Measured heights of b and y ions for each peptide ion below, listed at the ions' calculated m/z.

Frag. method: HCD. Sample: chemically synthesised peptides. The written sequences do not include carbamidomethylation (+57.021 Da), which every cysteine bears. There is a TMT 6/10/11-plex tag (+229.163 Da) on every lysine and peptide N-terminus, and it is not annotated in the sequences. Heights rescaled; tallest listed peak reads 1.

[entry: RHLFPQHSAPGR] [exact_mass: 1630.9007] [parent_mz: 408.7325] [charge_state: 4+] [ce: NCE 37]
mass/charge Relative ion
783.483 0.15 b4
624.321 0.11 y6
504.801 1.00 b6^2
487.262 0.83 y5
440.771 0.44 b5^2
400.230 0.46 y4
392.245 0.79 b4^2
386.271 0.15 b1
329.193 0.77 y3
318.711 0.24 b3^2
262.169 0.16 b2^2
232.140 0.08 y2
175.119 0.69 y1
165.100 0.11 y3^2

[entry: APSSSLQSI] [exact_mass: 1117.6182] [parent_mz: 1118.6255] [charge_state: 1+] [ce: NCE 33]
mass/charge Relative ion
987.531 0.24 b8
900.499 0.60 b7
818.425 0.52 y8
772.440 0.50 b6
721.373 0.01 y7
659.356 0.59 b5
572.324 0.29 b4
485.292 0.22 b3
460.277 0.01 y4
398.260 0.09 b2
347.193 0.05 y3
301.207 1.00 b1
132.102 0.01 y1

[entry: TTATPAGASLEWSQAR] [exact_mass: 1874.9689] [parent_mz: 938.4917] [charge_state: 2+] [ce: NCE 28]
mass/charge Relative ion
1545.766 0.06 y15
1444.718 0.05 y14
1373.681 0.10 y13
1272.633 0.50 y12
1229.657 0.15 b11
1104.543 0.06 y10
1100.615 0.04 b10
987.531 0.05 b9
976.485 0.08 y8
900.499 0.09 b8
829.462 0.04 b7
772.440 0.09 b6
647.326 0.23 y5
604.350 1.00 b4
503.303 0.39 b3
461.247 0.06 y4
432.266 0.19 b2
331.218 0.25 b1
175.119 0.14 y1

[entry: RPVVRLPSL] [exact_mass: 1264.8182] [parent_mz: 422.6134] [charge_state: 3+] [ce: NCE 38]
mass/charge Relative ion
880.561 0.50 y8
783.509 0.11 y7
684.440 0.39 y6
681.461 0.11 b4
585.372 0.33 y5
429.271 0.06 y4
419.285 0.39 b5^2
386.271 0.22 b1
341.234 0.28 b4^2
316.187 0.44 y3
291.700 0.17 b3^2
219.134 0.17 y2
193.639 1.00 b1^2
132.102 0.56 y1

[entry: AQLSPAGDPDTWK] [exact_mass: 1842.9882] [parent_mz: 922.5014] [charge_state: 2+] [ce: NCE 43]
mass/charge Relative ion
1215.621 0.05 y9
1181.600 0.03 b10
1047.531 0.03 y7
990.509 0.02 y6
969.520 0.17 b8
875.482 0.48 y5
854.493 0.02 b7
797.472 0.04 b6
778.430 0.03 y4
663.403 0.38 y3
629.382 0.32 b4
562.355 0.22 y2
542.350 0.40 b3
429.266 1.00 b2
376.276 0.47 y1
301.207 0.66 b1

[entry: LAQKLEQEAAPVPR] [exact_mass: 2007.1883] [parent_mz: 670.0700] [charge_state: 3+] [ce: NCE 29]
mass/charge Relative ion
869.019 1.00 b12^2
833.478 0.50 y13^2
770.959 1.00 b10^2
735.440 0.50 b9^2
699.922 1.00 b8^2
571.371 1.00 b6^2

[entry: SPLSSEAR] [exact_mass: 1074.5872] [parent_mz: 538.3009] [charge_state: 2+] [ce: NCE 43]
mass/charge Relative ion
830.446 0.26 b6
759.400 0.46 y7
701.403 0.20 b5
662.347 0.07 y6
614.371 0.23 b4
549.263 0.13 y5
527.339 0.24 b3
462.231 0.06 y4
414.255 0.04 b2
375.199 0.02 y3
317.202 0.58 b1
246.156 1.00 y2
175.119 0.76 y1

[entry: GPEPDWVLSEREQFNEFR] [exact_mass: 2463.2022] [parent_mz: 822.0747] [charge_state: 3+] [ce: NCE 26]
mass/charge Relative ion
1339.673 0.04 b10
1145.552 0.10 b17^2
1123.599 0.02 b8
1089.516 0.09 y17^2
1072.018 0.69 b16^2
1010.514 0.06 b7
1007.497 0.04 b15^2
976.469 0.20 y15^2
969.442 0.05 y7
950.476 0.05 b14^2
911.446 0.09 b6
876.941 0.06 b13^2
870.429 0.98 y13^2
840.400 0.07 y6
812.912 0.14 b12^2
748.391 0.09 b11^2
725.367 0.63 b5
712.341 0.04 y5
627.797 0.02 y9^2
565.273 0.03 y4
563.275 0.29 y8^2
513.287 0.26 b3
451.230 0.01 y3
322.187 1.00 y2
287.192 0.13 b1
175.119 0.22 y1

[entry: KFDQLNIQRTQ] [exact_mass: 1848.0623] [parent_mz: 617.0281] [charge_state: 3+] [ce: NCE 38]
mass/charge Relative ion
1262.649 0.02 y10
1115.580 0.01 y9
1000.553 0.14 y8
872.495 0.06 y7
849.523 0.01 b3
759.411 0.10 y6
723.429 0.05 b8^2
659.400 0.08 b7^2
645.368 0.06 y5
602.858 0.36 b6^2
587.428 0.01 b1
545.837 0.12 b5^2
489.295 0.22 b4^2
425.265 1.00 b3^2
404.225 0.04 y3
367.752 0.04 b2^2
294.218 0.06 b1^2
248.124 0.06 y2
147.076 0.06 y1

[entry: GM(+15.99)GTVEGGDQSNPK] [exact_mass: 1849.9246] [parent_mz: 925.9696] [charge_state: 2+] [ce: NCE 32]
mass/charge Relative ion
1417.712 0.09 y12
1378.611 0.32 b12
1259.643 0.10 y10
1177.536 0.12 b10
1160.574 0.25 y9
1049.477 0.27 b9
1031.532 0.34 y8
877.429 0.07 b7
820.407 0.11 b6
802.462 0.47 y5
691.365 0.11 b5
674.403 0.08 y4
592.296 0.07 b4
587.371 0.13 y3
473.328 1.00 y2
376.276 0.08 y1
287.192 0.09 b1

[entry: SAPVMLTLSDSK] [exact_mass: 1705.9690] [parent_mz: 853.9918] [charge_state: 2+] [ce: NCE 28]
mass/charge Relative ion
1390.781 0.11 y11
1331.708 0.04 b11
1319.744 0.51 y10
1244.676 0.45 b10
1222.691 0.03 y9
1129.649 0.06 b9
1123.623 0.16 y8
1042.617 0.08 b8
992.583 0.16 y7
929.533 0.14 b7
879.498 0.28 y6
828.485 0.21 b6
778.451 0.14 y5
715.401 0.19 b5
695.894 0.07 y11^2
665.367 0.25 y4
660.376 0.07 y10^2
584.361 0.18 b4
578.335 0.10 y3
485.292 0.04 b3
463.308 1.00 y2
388.239 0.85 b2
376.276 0.11 y1
317.202 0.28 b1

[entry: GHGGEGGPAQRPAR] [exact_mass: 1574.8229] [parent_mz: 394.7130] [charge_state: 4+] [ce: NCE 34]
mass/charge Relative ion
781.379 0.02 b7
667.336 0.01 b5
576.797 0.38 y12^2
548.286 0.29 y11^2
538.294 0.05 b4
519.776 0.24 y10^2
481.272 0.04 b3
475.238 0.02 b9^2
467.911 0.01 b13^3
455.254 0.99 y9^2
439.720 0.04 b8^2
430.553 0.04 y13^3
426.744 0.18 y8^2
424.251 0.21 b2
411.881 0.02 b11^3
398.233 0.20 y7^2
391.193 0.34 b7^2
362.682 0.12 b6^2
349.706 0.08 y6^2
343.209 0.24 y3
334.172 0.14 b5^2
314.188 0.04 y5^2
287.192 0.18 b1
284.831 0.03 y8^3
269.650 0.33 b4^2
265.824 0.07 y7^3
250.159 0.01 y4^2
246.156 0.01 y2
241.140 0.39 b3^2
212.629 1.00 b2^2
175.119 0.15 y1
172.108 0.02 y3^2

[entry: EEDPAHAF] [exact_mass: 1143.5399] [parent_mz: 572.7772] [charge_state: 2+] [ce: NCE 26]
mass/charge Relative ion
908.431 0.04 b6
771.372 1.00 b5
700.335 0.03 b4
603.282 0.86 b3
542.272 0.31 y5
490.238 0.61 b7^2
488.255 0.02 b2
454.719 0.98 b6^2
445.219 0.01 y4
374.182 0.17 y3
359.213 0.01 b1
237.123 0.03 y2
166.086 0.01 y1

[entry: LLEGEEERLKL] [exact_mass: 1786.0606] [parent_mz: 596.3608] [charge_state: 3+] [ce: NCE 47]
mass/charge Relative ion
1444.821 0.02 y10
1331.737 0.06 y9
1202.694 0.05 y8
1029.530 0.07 b7
1016.630 0.02 y6
900.488 0.11 b6
887.588 0.02 y5
771.445 0.29 b5
722.914 0.11 y10^2
666.372 0.06 y9^2
642.402 0.31 b4
602.444 0.26 y3
601.851 0.12 y8^2
593.319 0.06 b8^2
585.381 0.38 b3
508.819 0.07 y6^2
489.360 0.54 y2
456.338 0.51 b2
444.297 0.25 y5^2
379.776 0.15 y4^2
343.254 1.00 b1
132.102 0.03 y1